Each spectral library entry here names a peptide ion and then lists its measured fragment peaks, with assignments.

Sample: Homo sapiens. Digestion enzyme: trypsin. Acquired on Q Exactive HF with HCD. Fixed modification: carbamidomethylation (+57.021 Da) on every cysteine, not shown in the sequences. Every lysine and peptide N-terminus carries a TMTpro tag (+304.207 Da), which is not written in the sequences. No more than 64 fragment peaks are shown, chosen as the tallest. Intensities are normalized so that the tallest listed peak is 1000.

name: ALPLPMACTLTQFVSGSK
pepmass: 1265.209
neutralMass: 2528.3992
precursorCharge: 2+
mzs: [230.171, 233.181, 300.138, 305.215, 348.257, 376.252, 388.288, 418.299, 451.321, 461.341, 489.336, 532.343, 538.353, 564.405, 586.390, 595.375, 671.479, 677.489, 679.379, 682.407, 699.474, 728.467, 781.476, 792.462, 805.549, 841.549, 864.571, 872.582, 873.083, 896.568, 904.582, 905.082, 927.569, 928.547, 940.618, 998.610, 1004.617, 1017.702, 1039.580, 1056.604, 1068.673, 1132.673, 1157.651, 1158.649, 1181.759, 1245.761, 1271.742, 1327.870, 1358.842, 1372.783, 1532.819, 1584.031, 1590.034, 1591.040, 1602.878, 1603.861, 1648.022, 1654.042, 1655.041, 1830.949, 1831.948, 2042.087, 2369.290, 2370.277]
intensities: [77, 171, 39, 139, 119, 774, 36, 98, 312, 135, 943, 41, 89, 108, 89, 198, 139, 62, 36, 321, 441, 40, 150, 67, 101, 50, 32, 165, 790, 34, 196, 1000, 50, 146, 59, 34, 82, 67, 33, 65, 31, 54, 94, 98, 34, 43, 31, 34, 38, 46, 39, 60, 36, 49, 36, 42, 63, 51, 58, 48, 144, 96, 50, 81]
ion: [null, null, "internal-PMA", "tag ion", "a1+", "b1+", null, null, "y1+", "a2+", "b2+", null, "y2+", null, "b3+", "y3+", "a4+", null, null, "y4+", "b4+", null, "y5+", null, null, null, null, null, null, null, null, null, "b6+", "y6+", null, "b7+", null, null, "y7-NH3+", "y7+", null, null, "y8+", "y8+ isotope", null, null, null, null, null, null, null, null, null, null, null, null, null, null, null, "y14+", null, null, null, null]
Conf.: 99%

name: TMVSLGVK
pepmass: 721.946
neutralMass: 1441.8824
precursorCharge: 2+
mzs: [110.072, 173.150, 179.170, 230.171, 232.178, 233.181, 291.182, 297.202, 305.215, 362.237, 376.289, 378.268, 388.288, 392.248, 393.252, 404.284, 406.262, 418.299, 451.321, 452.284, 506.335, 508.341, 509.306, 537.304, 550.389, 607.411, 608.367, 635.405, 636.372, 644.351, 647.444, 671.957, 673.415, 683.369, 689.937, 690.439, 705.395, 712.944, 778.444, 796.453, 807.528, 818.479, 836.488, 893.510, 906.600, 964.587, 991.611, 992.579, 1037.638, 1138.684, 1210.717, 1213.730, 1217.727, 1218.726, 1224.759, 1225.754, 1263.749, 1264.744, 1270.756, 1281.757, 1282.757, 1286.780, 1287.776, 1288.773]
intensities: [50, 56, 101, 329, 49, 422, 43, 52, 356, 52, 148, 52, 78, 43, 99, 208, 296, 90, 809, 101, 47, 44, 59, 337, 145, 424, 83, 65, 359, 47, 226, 50, 63, 88, 277, 304, 65, 55, 44, 126, 303, 104, 186, 249, 71, 64, 45, 270, 94, 100, 112, 78, 43, 84, 50, 51, 52, 78, 73, 691, 1000, 83, 447, 706]
ion: [null, null, null, null, null, null, null, null, "tag ion", null, null, "a1+", null, null, null, null, "b1+", null, "y1+", null, null, null, "a2+", "b2+", "y2+", "y3+", null, null, "b3+", null, null, null, null, null, null, null, "b4-H2O+", "precursor-H2O++", null, null, "y5+", "b5-H2O+", "b5+", "b6+", "y6+", "a7+", null, "b7+", "y7+", null, null, null, null, null, null, null, null, null, null, null, null, null, null, null]
Conf.: 98%

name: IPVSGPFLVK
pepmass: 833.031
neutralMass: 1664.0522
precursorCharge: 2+
mzs: [169.134, 173.150, 197.129, 230.170, 233.180, 248.194, 251.204, 302.149, 303.676, 304.231, 305.214, 341.182, 371.171, 376.287, 388.288, 390.303, 404.284, 415.234, 417.296, 418.298, 451.320, 474.270, 484.255, 502.266, 515.352, 522.357, 523.361, 550.389, 557.309, 585.304, 586.426, 601.335, 614.419, 617.393, 618.400, 619.401, 624.389, 663.473, 670.393, 698.386, 701.452, 731.481, 732.490, 733.395, 758.473, 797.455, 907.595, 943.562, 964.616, 1002.598, 1018.605, 1051.647, 1086.630, 1092.654, 1093.650, 1115.677, 1150.712, 1214.744, 1229.754, 1247.769, 1503.930, 1504.928, 1509.949, 1510.944]
intensities: [46, 20, 31, 91, 60, 29, 20, 18, 24, 43, 356, 18, 21, 30, 28, 531, 42, 18, 31, 1000, 399, 23, 33, 57, 27, 21, 25, 204, 23, 24, 26, 25, 65, 20, 31, 35, 24, 103, 55, 72, 42, 37, 38, 40, 54, 59, 98, 24, 111, 32, 21, 130, 26, 29, 52, 31, 21, 22, 24, 347, 58, 66, 50, 118]
ion: ["internal-PV-CO", null, "internal-PV", null, null, null, null, "internal-GPF", null, null, "tag ion", "internal-PVSG", null, null, null, "a1+", null, "internal-GPFL", null, "b1+", "y1+", null, null, null, "b2+", null, null, "y2+", null, "internal-PVSGPF", "a3+", null, "b3+", null, null, null, "y9++", "y3+", null, null, "b4+", null, null, null, "b5+", null, "y5+", null, "y6+", "b7+", null, "y7+", null, null, null, "b8+", "y8+", "b9+", "y9-H2O+", "y9+", null, null, null, null]
Conf.: 99%

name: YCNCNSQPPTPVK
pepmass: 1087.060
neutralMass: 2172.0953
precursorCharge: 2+
mzs: [104.730, 104.735, 179.170, 230.171, 232.177, 233.181, 275.081, 296.161, 305.215, 388.288, 440.284, 450.319, 451.320, 464.287, 468.278, 471.801, 492.283, 510.292, 550.389, 552.234, 600.315, 628.309, 638.389, 646.440, 647.442, 710.423, 713.431, 714.359, 730.478, 742.353, 748.490, 781.459, 782.459, 787.478, 845.543, 874.389, 898.572, 902.384, 924.586, 941.595, 942.596, 988.434, 1016.428, 1052.643, 1053.633, 1075.466, 1078.547, 1085.450, 1102.472, 1103.460, 1120.486, 1157.684, 1185.507, 1186.502, 1203.523, 1213.508, 1231.517, 1328.570, 1509.649, 1526.667, 1995.949, 2011.966, 2012.969, 2017.995]
intensities: [30, 21, 15, 75, 22, 73, 16, 43, 81, 24, 64, 15, 411, 38, 164, 32, 60, 16, 29, 16, 21, 70, 20, 25, 649, 15, 14, 15, 36, 77, 112, 33, 59, 32, 156, 38, 37, 66, 35, 36, 1000, 24, 118, 22, 43, 41, 47, 35, 26, 166, 118, 17, 20, 29, 129, 112, 441, 15, 14, 32, 18, 19, 53, 23]
ion: [null, null, null, null, null, null, "internal-CN", "internal-PPT", "tag ion", null, "a1+", null, "y1+", null, "b1+", "y6++", "internal-PPTPV", null, "y2+", null, "a2+", "b2+", null, null, "y3+", null, null, "a3+", "y4-H2O+", "b3+", "y4+", null, null, null, "y5+", "a4+", null, "b4+", "y6-H2O+", null, "y6+", "a5+", "b5+", "y7-H2O+", "y7-NH3+", "a6+", "precursor-NH3++", "b6-H2O+", null, "b6+", null, "y8+", null, null, "a7+", "b7-H2O+", "b7+", "b8+", "b10-NH3+", "b10+", null, null, null, null]
Conf.: 99%